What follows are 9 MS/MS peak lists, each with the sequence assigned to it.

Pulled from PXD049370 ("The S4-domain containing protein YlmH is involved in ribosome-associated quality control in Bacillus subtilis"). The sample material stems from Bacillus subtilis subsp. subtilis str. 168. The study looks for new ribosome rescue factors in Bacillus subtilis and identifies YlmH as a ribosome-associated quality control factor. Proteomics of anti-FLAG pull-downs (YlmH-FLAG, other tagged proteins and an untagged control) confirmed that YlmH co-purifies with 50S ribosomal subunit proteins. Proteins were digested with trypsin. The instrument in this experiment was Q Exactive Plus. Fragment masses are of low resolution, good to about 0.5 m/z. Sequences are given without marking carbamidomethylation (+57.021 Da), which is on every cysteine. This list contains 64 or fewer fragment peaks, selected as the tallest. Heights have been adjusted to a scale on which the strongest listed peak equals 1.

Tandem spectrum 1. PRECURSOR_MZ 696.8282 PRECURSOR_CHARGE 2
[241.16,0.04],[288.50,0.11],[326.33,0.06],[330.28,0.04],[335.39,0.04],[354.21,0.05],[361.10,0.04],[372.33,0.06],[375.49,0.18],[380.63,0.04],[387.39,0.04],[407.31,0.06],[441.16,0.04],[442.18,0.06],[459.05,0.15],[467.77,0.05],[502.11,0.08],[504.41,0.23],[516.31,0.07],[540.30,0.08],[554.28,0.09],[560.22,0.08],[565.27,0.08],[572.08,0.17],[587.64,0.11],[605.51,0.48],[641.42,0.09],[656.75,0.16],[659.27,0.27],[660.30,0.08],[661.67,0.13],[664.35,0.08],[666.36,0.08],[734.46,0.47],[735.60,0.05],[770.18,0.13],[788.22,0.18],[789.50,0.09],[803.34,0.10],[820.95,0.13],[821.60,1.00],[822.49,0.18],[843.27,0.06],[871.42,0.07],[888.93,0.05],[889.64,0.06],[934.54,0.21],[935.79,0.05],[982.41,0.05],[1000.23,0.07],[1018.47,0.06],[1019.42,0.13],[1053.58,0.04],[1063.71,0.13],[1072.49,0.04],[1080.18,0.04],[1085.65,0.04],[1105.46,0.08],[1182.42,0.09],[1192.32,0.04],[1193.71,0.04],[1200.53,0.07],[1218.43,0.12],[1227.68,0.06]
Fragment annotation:
ion	m/z
y2 +IR	288.50
y3 +S	375.49
y4 +E	504.41
y5 +T	605.51
y6 +E	734.46
y7 +S	821.60
y8 +L	934.54
y8^2+	467.77
y9 +E	1063.71
y11^2+ +EE	661.67
b3 +AEE	330.28
b5 +EL	572.08
b6 +S	659.27
b7 +E	788.22
b8 +T	889.64
b9 +E	1018.47
b10 +S	1105.46
b11 +I	1218.43
b4-H2O	441.16
b5-H2O	554.28
b6-H2O	641.42
b8-H2O	871.42
b11-H2O	1200.53
b4 or y8-H2O^2+	459.05
b6 iso1	660.30
y6 iso1	735.60
y7 iso1	822.49
Suggested sequence: AEEELSETESIR
Estimated confidence: 99%
Modified residues: none
Molecular formula: C56H93N15O26
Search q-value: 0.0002
Protein's organism: Bacillus subtilis

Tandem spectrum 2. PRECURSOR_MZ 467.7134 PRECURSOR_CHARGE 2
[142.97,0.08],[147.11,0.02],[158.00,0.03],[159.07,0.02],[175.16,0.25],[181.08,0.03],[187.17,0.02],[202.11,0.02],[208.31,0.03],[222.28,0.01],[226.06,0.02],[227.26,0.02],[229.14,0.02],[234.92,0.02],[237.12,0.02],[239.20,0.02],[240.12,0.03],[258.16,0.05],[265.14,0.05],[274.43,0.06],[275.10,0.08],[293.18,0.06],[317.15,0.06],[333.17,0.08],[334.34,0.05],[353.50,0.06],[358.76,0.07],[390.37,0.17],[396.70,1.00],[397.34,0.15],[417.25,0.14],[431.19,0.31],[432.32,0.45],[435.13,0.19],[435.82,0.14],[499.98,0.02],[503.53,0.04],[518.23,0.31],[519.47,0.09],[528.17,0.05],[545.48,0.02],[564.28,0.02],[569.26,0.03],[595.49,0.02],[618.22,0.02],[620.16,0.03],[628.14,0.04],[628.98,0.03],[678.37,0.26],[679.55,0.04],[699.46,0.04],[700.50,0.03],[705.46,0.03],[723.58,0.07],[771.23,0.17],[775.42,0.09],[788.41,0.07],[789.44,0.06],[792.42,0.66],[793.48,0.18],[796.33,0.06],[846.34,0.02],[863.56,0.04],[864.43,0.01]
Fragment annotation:
ion	m/z
y1 +K	147.11
y2 +W	333.17
y3 +G	390.37
y5 +GA	518.23
y6 +C	678.37
y7 +N	792.42
y7^2+	396.70
y8 +A	863.56
y8^2+	432.32
b4	417.25
b8	788.41
y7-NH3	775.42
b3-H2O	239.20
b3-NH3	240.12
b6-NH3	528.17
b8-NH3	771.23
a3	229.14
y6 iso1	679.55
y7 iso1	793.48
y8 iso1	864.43
Suggested sequence: AANCGAGWK
Estimated confidence: 99%
Modified residues: only the fixed ones
Molecular formula: C39H59N13O12S
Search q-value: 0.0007
Protein's organism: Bacillus subtilis

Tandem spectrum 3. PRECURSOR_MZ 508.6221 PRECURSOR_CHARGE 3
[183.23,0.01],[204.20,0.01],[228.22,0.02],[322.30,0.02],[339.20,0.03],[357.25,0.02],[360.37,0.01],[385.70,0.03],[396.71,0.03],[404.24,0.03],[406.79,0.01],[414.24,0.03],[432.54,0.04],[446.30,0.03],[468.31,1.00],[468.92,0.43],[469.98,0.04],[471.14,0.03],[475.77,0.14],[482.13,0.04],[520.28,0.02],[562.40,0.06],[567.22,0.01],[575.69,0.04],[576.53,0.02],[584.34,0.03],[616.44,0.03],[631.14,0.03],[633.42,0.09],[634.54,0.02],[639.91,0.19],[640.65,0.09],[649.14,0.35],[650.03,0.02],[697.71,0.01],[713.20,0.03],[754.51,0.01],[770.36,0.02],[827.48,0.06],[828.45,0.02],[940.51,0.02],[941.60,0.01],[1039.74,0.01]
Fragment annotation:
ion	m/z
y2 +GK	204.20
y4 +SL	404.24
y6 +AS	562.40
y7 +A	633.42
y8 +H	770.36
y8^2+	385.70
y9 +G	827.48
y9^2+	414.24
y10 +I	940.51
y11^2+ +V	520.28
y13^2+ +EQ	649.14
y14^2+ +K	713.20
y14^3+	475.77
b2 +VK	228.22
b3 +E	357.25
b7	754.51
b8^2+ +H	446.30
y7-NH3	616.44
y13-H2O^2+	639.91
y13-NH3^2+	640.65
b3-H2O	339.20
b4-NH3	468.31
y7 iso1	634.54
y9 iso1	828.45
y10 iso1	941.60
Suggested sequence: VKEQVIGHAASSLGK
Estimated confidence: 99%
Modified residues: none
Molecular formula: C66H114N20O21
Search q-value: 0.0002
Protein's organism: Bacillus subtilis

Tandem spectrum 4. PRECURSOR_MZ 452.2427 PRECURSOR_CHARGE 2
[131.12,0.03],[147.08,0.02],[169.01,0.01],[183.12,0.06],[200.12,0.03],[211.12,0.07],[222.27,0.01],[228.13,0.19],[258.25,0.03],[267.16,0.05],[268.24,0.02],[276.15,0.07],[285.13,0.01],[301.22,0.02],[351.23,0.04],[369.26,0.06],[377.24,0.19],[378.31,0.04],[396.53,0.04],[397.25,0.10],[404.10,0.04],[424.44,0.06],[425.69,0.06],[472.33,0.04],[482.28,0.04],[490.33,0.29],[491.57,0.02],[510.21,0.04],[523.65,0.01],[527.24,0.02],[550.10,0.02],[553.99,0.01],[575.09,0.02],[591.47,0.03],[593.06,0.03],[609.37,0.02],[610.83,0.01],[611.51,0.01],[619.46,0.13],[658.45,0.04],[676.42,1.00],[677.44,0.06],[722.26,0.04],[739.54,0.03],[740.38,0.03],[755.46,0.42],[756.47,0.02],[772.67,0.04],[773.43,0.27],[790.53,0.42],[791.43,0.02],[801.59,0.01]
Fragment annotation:
ion	m/z
y2 +EK	276.15
y3 +T	377.24
y4 +L	490.33
y5 +E	619.46
y6 +G	676.42
y7 +N	790.53
b2 +IN	228.13
y2-H2O	258.25
y4-H2O	472.33
y6-H2O	658.45
y7-NH3	773.43
b2-NH3	211.12
b3-H2O	267.16
b4-NH3	397.25
b5-NH3	510.21
b7-H2O	739.54
b7-NH3	740.38
a2	200.12
y3 iso1	378.31
y6 iso1	677.44
y7 iso1	791.43
Suggested sequence: INGELTEK
Estimated confidence: 99%
Modified residues: none
Molecular formula: C38H66N10O15
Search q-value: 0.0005
Protein's organism: Bacillus subtilis

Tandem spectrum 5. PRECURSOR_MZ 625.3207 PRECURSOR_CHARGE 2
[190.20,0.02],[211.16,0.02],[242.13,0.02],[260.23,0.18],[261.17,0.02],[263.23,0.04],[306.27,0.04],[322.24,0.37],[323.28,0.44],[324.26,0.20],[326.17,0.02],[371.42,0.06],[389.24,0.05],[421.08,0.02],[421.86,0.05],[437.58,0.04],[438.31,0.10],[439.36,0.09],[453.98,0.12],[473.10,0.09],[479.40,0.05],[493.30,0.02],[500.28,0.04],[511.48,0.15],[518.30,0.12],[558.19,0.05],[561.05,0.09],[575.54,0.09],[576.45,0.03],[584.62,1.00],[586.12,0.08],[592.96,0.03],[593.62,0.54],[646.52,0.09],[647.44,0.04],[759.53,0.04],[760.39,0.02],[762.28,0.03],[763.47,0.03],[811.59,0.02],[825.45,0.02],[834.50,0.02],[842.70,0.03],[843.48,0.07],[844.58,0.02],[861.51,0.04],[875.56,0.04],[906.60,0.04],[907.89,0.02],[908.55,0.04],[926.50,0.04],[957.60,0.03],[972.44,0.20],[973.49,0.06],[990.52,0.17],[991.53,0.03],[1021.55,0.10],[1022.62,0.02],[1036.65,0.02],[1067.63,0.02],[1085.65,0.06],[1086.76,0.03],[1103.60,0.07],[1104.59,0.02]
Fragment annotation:
ion	m/z
y2 +LK	260.23
y3 +E	389.24
y4 +E	518.30
y5 +K	646.52
y6 +L	759.53
y7 +M[Oxidation]	906.60
y7^2+	453.98
y8 +D	1021.55
y8^2+	511.48
y9^2+ +V	561.05
b7	861.51
b8 +E	990.52
y4-H2O	500.28
b2-H2O	211.16
b3-H2O	326.17
b4-H2O	473.10
b7-H2O	843.48
b8-H2O	972.44
b9-H2O	1085.65
y5 iso1	647.44
y6 iso1	760.39
b7-H2O iso1	844.58
b8 iso1	991.53
y8 iso1	1022.62
b9-H2O iso1	1086.76
Suggested sequence: EVDM[Oxidation]LKEELK
Estimated confidence: 99%
Modified residues: oxidation on M4
Molecular formula: C53H92N12O20S
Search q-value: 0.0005
Protein's organism: Bacillus subtilis

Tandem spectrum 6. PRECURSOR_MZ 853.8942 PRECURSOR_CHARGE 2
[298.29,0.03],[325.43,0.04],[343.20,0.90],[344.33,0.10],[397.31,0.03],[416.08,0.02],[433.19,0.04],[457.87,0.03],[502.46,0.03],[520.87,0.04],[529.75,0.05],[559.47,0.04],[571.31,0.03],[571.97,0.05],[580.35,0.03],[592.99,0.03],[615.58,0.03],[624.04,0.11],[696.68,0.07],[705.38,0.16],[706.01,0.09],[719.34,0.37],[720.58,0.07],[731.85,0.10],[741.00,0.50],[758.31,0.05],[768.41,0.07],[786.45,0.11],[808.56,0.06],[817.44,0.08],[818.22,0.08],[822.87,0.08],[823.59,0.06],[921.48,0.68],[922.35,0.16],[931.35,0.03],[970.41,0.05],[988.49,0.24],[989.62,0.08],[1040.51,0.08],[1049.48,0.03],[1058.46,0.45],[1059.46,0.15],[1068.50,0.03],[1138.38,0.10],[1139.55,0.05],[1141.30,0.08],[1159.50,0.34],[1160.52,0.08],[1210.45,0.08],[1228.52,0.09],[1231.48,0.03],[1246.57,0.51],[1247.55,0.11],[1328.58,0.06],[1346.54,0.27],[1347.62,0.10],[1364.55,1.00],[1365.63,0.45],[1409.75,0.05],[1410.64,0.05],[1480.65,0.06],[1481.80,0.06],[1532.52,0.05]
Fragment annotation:
ion	m/z
y3 +PAR	343.20
y5 +TD	559.47
y6 +C	719.34
y8 +SD	921.48
y9 +H	1058.46
y9^2+	529.75
y10 +T	1159.50
y10^2+	580.35
y11 +S	1246.57
y11^2+	624.04
y12^2+ +Y	705.38
y13 +A	1480.65
y13^2+	741.00
b3 +LLA	298.29
b7	786.45
b9 +SD	988.49
b12 +CTD	1364.55
y9-H2O	1040.51
y10-H2O^2+	571.31
y11-H2O	1228.52
b7-H2O	768.41
b9-H2O	970.41
b11-H2O	1231.48
b12-H2O	1346.54
y8 iso1	922.35
b9 iso1	989.62
y9 iso1	1059.46
y10 iso1	1160.52
y11 iso1	1247.55
b12-H2O iso1	1347.62
b12 iso1	1365.63
y13 iso1	1481.80
Suggested sequence: LLAYSTHSDCTDPAR
Estimated confidence: 99%
Modified residues: only the fixed ones
Molecular formula: C71H111N21O26S
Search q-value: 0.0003
Protein's organism: Bacillus subtilis

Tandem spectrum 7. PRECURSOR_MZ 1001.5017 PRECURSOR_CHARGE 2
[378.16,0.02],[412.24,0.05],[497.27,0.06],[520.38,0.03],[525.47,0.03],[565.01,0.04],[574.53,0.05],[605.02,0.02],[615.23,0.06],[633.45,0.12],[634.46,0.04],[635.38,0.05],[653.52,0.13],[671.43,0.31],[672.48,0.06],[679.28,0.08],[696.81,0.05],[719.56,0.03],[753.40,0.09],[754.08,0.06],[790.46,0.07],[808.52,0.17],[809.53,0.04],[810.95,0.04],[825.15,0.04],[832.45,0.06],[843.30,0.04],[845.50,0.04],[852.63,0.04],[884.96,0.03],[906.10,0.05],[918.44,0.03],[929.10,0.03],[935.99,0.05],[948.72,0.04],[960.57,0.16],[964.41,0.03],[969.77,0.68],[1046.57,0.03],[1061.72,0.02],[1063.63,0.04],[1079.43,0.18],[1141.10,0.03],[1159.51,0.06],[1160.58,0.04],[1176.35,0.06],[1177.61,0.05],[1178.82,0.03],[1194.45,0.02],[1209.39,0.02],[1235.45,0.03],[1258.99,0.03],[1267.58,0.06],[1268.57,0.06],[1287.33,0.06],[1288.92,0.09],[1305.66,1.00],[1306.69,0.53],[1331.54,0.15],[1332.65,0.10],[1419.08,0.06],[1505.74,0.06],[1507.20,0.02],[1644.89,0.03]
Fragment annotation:
ion	m/z
y5	574.53
y6 +P	671.43
y7 +H	808.52
y10 +TGI	1079.43
y11^2+ +E	605.02
y12 +P	1305.66
y14 +SL	1505.74
y14^2+	753.40
y15^2+ +D	810.95
b4	497.27
b11	1194.45
b12 +H	1331.54
y7-H2O	790.46
y9-H2O	960.57
y10-H2O	1061.72
b6-H2O	679.28
y12^2+ or y6-H2O	653.52
y6 iso1	672.48
y7 iso1	809.53
y12 iso1	1306.69
b12 iso1	1332.65
Suggested sequence: YAM[Oxidation]DSLPETGIHPSQVLK
Estimated confidence: 99%
Modified residues: oxidation on M3
Molecular formula: C88H140N22O29S
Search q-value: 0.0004
Protein's organism: Bacillus subtilis

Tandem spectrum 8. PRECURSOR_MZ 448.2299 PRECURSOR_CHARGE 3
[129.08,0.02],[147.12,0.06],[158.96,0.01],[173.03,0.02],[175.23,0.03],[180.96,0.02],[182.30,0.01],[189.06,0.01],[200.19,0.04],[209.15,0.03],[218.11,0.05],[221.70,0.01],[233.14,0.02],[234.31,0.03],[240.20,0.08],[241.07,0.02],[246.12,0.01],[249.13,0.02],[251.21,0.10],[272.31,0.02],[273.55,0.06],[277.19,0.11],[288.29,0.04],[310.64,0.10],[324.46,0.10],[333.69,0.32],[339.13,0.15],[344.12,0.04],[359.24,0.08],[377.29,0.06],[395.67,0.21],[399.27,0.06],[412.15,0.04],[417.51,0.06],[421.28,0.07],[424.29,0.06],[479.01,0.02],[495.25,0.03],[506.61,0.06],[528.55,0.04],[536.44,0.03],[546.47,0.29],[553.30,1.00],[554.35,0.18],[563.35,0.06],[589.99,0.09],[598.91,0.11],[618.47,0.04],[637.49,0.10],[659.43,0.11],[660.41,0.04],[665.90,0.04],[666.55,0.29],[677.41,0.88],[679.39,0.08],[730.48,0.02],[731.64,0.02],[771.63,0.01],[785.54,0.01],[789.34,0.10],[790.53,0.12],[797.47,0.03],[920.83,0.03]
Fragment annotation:
ion	m/z
y1 +K	147.12
y5	546.47
y6 +M	677.41
y6^2+	339.13
y7 +L	790.53
y7^2+	395.67
b2 +HA	209.15
b4 +SQ	424.29
b5 +E	553.30
b5^2+	277.19
b6^2+ +L	333.69
b7 +M	797.47
b7^2+	399.27
b10^2+ +NTI	563.35
b11^2+ +A	598.91
y2-H2O	200.19
y6-H2O	659.43
b11-H2O^2+	589.99
b5 iso1	554.35
Suggested sequence: HASQELMNTIAK
Estimated confidence: 99%
Modified residues: none
Molecular formula: C56H95N17O19S
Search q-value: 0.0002
Protein's organism: Bacillus subtilis

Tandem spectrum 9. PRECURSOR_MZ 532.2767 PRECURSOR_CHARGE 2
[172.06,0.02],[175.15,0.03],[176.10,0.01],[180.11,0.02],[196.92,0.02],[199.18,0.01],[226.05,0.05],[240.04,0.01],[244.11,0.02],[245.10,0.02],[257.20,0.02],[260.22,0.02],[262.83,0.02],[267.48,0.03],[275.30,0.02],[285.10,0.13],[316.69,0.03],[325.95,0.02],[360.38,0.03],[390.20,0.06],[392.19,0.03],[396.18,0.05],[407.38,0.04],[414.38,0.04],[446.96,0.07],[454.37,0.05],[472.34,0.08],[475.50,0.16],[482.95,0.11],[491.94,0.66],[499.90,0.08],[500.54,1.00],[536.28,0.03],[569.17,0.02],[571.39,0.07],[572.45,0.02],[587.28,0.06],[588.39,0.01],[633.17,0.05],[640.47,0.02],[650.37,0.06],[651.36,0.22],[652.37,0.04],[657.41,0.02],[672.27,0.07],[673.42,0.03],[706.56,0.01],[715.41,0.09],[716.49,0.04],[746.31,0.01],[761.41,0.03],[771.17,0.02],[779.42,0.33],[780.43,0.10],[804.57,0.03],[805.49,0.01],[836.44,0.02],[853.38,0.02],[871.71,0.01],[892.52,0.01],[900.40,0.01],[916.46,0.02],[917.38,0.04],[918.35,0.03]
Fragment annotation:
ion	m/z
y2 +IK	260.22
y3 +M[Oxidation]	407.38
y4 +E	536.28
y5 +D	651.36
y6 +K	779.42
y8^2+ +GI	475.50
b2 +NG	172.06
b3 +I	285.10
b8	917.38
y6-H2O	761.41
b4-NH3	396.18
a3	257.20
y5 iso1	652.37
y6 iso1	780.43
b8 iso1	918.35
Suggested sequence: NGIKDEM[Oxidation]IK
Estimated confidence: 99%
Modified residues: oxidation on M7
Molecular formula: C44H78N12O16S
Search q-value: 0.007
Protein's organism: Bacillus subtilis